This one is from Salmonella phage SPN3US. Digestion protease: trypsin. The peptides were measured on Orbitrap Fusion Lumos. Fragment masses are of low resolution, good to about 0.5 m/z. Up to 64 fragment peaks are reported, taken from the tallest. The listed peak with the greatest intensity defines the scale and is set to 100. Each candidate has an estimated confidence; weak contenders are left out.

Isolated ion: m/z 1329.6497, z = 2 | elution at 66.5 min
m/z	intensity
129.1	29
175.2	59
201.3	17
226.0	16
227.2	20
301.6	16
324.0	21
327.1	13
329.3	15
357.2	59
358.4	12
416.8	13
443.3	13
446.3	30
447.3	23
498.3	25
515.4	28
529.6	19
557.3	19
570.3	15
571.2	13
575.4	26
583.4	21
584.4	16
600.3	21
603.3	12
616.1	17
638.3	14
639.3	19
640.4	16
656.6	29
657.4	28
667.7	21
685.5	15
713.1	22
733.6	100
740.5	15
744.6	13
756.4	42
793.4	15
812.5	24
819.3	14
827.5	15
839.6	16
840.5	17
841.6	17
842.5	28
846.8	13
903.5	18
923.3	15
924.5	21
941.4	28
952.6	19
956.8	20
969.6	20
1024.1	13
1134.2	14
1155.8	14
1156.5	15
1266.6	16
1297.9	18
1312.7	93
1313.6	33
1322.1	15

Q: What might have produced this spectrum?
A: SLRPEQEEGKYFGYAFVAAPNER
P(correct): 0.99

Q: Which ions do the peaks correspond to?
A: y1 175.2 | y4 515.4 | y7 756.4 | y8 903.5 | b2 201.3 | b3 357.2 | b5 583.4 | b7 840.5 | b8 969.6 | y4-NH3 498.3 | y6-H2O 639.3 | b8-NH3 952.6 | a3 329.3 | a7 812.5 | a8 941.4 | b3 M+1 358.4

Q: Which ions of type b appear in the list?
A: b2, b3, b5, b7 and b8.

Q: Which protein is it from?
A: Uncharacterized protein (SPN3US_0115, G5DEK8), residues 120 to 142.

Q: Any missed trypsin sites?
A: 1, namely after K10.

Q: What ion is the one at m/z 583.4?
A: m/z 583.4 is assigned as b5, that is, the first 5 residues (SLRPE), charge 1+.